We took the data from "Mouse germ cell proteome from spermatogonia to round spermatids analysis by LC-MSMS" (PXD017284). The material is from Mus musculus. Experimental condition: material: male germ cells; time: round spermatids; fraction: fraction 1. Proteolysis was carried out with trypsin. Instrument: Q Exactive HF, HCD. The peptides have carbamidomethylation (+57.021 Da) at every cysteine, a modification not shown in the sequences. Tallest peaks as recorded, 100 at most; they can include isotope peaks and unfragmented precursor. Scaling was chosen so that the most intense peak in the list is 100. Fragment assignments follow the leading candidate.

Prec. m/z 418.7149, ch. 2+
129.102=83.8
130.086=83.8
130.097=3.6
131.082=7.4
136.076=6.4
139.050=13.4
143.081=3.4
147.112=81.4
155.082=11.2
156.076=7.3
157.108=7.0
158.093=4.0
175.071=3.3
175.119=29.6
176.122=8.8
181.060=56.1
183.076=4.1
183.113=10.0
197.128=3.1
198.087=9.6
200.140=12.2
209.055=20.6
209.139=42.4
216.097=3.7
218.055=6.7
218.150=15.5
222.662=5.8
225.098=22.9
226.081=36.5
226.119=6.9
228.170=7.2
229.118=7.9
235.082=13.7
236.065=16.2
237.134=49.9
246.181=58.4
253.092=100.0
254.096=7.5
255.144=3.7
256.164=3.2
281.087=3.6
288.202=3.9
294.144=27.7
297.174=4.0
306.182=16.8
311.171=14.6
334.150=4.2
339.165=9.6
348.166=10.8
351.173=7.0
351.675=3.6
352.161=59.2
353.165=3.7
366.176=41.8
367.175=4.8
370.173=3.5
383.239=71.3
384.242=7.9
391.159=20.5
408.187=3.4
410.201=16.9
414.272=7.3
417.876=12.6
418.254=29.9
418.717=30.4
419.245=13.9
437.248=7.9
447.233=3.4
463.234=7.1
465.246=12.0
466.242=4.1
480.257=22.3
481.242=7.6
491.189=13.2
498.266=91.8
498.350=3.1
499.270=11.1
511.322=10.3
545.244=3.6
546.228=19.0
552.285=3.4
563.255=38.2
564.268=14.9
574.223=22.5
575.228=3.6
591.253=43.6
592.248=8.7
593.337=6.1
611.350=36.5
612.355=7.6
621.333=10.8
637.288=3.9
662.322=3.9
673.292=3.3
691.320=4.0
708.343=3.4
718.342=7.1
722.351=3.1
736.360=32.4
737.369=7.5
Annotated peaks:
m/z 147.112: y1
m/z 246.181: y2
m/z 383.239: y3
m/z 498.266: y4
m/z 611.350: y5
m/z 306.182: y5++
m/z 226.081: b2
m/z 339.165: b3
m/z 591.253: b5
m/z 129.102: y1-H2O
m/z 130.086: y1-NH3
m/z 228.170: y2-H2O
m/z 480.257: y4-H2O
m/z 481.242: y4-NH3
m/z 593.337: y5-H2O
m/z 297.174: y5-H2O++
m/z 209.055: b2-NH3
m/z 574.223: b5-NH3
m/z 673.292: b6-NH3
m/z 198.087: a2
m/z 311.171: a3
m/z 563.255: a5
m/z 410.201: parent-NH3++
m/z 418.717: parent++
m/z 352.161: internal DHV
m/z 366.176: internal LDH
m/z 465.246: internal LDHV
m/z 353.165: internal DHV M+1
m/z 384.242: y3 M+1
m/z 499.270: y4 M+1
m/z 575.228: b5-NH3 M+1
m/z 612.355: y5 M+1
Candidate: [-17.0265]-QNLDHVK
Chance of being right: 99%
Alternative assignments: none
Monoisotopic mass: 835.4188 Da
Precursor mass error: -4.3 ppm
Explained intensity: 54%
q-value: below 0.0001
Protein's organism: Mus musculus
Neutral mass: 835.415 Da
Residues whose order the peaks leave open: Q1-N2